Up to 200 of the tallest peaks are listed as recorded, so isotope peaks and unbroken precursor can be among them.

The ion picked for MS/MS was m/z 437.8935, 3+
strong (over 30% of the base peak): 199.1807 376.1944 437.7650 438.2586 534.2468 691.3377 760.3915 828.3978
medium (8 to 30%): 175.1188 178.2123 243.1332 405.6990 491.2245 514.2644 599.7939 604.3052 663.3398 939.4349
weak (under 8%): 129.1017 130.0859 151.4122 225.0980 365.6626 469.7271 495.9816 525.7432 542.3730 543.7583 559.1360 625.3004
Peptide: IIEQHSLDSNR
Est. probability: 0.99
PTMs: none | Formula: C54H90N18O20 | Explained intensity: 64% | Protein: Uncharacterized protein LOC113495594 (LOC113495594, A0A7E5VPG3) | Order not fixed by the main ion series: I2-Q4, S9-N10
Fragment assignments: y(7) (828.40), y(6) (691.34), a(2) (199.18), y(3) (376.19), y(9)-H2O++ (534.25), y(5) (604.31), y(1) (175.12), y(7)-H2O++ (405.70), y(4) (491.22), y(8)-NH3 (939.43), y(10)++ (599.79), internal IE (243.13), y(8)-H2O++ (469.73), internal HS (225.10)

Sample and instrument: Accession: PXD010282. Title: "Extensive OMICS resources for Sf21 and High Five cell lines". Organisms in this study: Spodoptera frugiperda and Trichoplusia ni. Recorded for this sample: strain: High Five; material: cells; extract: tryptic peptides, high pH reversed-phase prefractionated; method: MaxQuant Andromeda peak list, HCD FTMS. Cleavage enzyme: trypsin. Charge deconvolution was applied to those fragments whose charge was readable.